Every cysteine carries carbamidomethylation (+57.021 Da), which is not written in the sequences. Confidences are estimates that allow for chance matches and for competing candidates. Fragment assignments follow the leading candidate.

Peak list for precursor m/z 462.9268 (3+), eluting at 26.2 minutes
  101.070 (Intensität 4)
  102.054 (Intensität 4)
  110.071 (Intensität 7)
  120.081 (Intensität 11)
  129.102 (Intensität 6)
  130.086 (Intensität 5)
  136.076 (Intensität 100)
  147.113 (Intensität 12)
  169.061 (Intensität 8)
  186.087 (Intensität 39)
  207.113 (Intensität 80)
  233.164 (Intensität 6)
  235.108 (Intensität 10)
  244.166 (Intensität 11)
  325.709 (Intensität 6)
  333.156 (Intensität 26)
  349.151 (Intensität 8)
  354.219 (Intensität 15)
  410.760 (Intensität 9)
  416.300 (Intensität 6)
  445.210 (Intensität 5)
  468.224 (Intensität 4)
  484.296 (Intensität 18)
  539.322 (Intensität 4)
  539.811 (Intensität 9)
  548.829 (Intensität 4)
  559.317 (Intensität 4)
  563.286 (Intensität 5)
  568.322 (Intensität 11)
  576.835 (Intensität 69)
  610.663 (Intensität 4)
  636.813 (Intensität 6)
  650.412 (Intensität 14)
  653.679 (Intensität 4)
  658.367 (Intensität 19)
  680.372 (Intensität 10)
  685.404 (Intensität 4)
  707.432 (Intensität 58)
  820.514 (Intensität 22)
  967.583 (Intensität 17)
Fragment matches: y1 +K 147.113, y3 +RI 416.300, y5 +PH 650.412, y5^2+ 325.709, y6 +G 707.432, y6^2+ 354.219, y7 +I 820.514, y7^2+ 410.760, y8 +F 967.583, y8^2+ 484.296, y10^2+ +GQ 576.835, y11^2+ +Y 658.367, b2 +AY 235.108, y1-H2O 129.102, y1-NH3 130.086, y9-NH3^2+ 539.811, y10-NH3^2+ 568.322, a2 207.113, internal-GQ 186.087, internal-GQF 333.156, internal-YGQ 349.151, Q immonium 101.070, H immonium 110.071, F immonium 120.081, Y immonium 136.076
Proposed peptides:
1. AYGQFIGPHRIK	0.99
Chemical formula: C65H99N19O15
Bond coverage: 8 of 11
Taxon: Homo sapiens
Measured neutral mass: 1385.759 Da

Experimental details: Sample origin: Homo sapiens. Tandem mass spectra were obtained by HCD.